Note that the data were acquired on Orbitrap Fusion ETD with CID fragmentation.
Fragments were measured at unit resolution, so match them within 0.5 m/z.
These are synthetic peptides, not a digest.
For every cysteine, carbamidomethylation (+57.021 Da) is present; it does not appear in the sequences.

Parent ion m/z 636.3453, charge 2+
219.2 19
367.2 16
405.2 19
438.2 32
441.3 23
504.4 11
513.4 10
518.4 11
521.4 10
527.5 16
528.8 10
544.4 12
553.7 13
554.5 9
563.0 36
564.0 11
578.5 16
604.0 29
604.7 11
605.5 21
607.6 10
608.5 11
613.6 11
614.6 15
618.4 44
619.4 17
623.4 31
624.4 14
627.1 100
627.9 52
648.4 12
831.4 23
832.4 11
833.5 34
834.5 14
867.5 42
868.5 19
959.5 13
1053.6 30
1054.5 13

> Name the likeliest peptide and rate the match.
LAKQPETVSVAE - very strong, 99%

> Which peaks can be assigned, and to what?
627.1,precursor-H2O^2+
867.5,b8
563.0,b11^2+
1053.6,b10
441.3,b4
831.4,y8
405.2,y4
868.5,b8 iso1
219.2,y2
527.5,b10^2+
959.5,y9
1054.5,b10 iso1
544.4,y10^2+
504.4,y5
832.4,y8 iso1
521.4,b5-NH3